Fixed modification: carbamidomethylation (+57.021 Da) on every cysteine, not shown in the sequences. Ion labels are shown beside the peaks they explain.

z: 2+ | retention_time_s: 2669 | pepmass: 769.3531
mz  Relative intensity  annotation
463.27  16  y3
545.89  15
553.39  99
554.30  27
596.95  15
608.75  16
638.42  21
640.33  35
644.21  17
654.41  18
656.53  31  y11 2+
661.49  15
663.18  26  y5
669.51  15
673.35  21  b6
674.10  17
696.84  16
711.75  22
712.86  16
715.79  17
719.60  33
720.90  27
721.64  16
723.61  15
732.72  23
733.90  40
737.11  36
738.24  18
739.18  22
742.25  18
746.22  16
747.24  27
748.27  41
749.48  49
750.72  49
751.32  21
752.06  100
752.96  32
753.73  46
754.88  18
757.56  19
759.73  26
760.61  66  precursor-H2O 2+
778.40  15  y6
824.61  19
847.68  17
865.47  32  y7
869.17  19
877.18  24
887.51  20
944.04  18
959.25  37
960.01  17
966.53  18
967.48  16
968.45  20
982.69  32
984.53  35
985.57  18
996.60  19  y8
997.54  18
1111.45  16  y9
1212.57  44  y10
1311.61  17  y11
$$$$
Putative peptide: LLVTDMSDAEQCR
How sure: firm
Other possibilities: none
Modified residues: only the fixed ones
Chemical formula: C61H104N18O24S2
Explained intensity: 18%
Bonds covered: 8 of 12
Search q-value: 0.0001
Observed mass: 1536.692 Da
Residues the ladder does not order: A9-E10, Q11-R13

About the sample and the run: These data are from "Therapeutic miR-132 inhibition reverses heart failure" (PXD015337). This one is from Rattus norvegicus. Sample details: material: neonatal rat cardiomyocytes, membrane protein fraction. The digest was prepared with trypsin. MS/MS acquired on Orbitrap Fusion Lumos. Fragment masses are of low resolution, good to about 0.5 m/z.